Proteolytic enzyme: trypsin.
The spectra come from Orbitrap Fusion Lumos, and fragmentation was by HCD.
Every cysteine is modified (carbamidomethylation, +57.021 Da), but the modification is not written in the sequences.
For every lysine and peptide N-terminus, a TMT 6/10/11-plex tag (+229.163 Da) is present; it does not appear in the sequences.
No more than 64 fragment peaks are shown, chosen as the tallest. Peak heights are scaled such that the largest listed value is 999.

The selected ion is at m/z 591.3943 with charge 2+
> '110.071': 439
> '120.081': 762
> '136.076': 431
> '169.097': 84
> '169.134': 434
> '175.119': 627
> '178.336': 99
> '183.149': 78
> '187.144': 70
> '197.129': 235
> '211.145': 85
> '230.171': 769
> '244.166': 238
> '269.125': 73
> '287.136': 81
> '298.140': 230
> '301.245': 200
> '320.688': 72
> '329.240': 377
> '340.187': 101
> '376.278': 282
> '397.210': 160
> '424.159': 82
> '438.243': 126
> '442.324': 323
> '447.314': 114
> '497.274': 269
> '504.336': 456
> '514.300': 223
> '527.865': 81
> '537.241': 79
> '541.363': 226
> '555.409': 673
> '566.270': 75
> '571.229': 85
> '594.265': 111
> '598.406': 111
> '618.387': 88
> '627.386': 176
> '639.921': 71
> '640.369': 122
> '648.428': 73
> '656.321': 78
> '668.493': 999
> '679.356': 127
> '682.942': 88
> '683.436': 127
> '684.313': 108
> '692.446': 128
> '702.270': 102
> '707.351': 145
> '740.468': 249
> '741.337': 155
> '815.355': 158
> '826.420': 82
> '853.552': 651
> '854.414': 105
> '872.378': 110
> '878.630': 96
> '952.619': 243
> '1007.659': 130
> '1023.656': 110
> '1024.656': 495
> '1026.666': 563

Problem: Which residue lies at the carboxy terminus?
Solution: Arginine, R.

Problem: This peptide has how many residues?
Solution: Peptide length = 8 residues.

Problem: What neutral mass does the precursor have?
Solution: From (m/z − 1.00728) × 2 we get 1180.774 Da.

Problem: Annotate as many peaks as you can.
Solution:
175.119: y1 +R
514.300: y4 +PLE
627.386: y5 +L
740.468: y6 +L
853.552: y7 +L
329.240: b1 +V
442.324: b2 +L
555.409: b3 +L
668.493: b4 +L
878.630: b6 +PL
287.136: y2-NH3
497.274: y4-NH3
301.245: a1
340.187: internal PLE
230.171: cleaved tag

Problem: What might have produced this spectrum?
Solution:
1) VLLLPLER | firm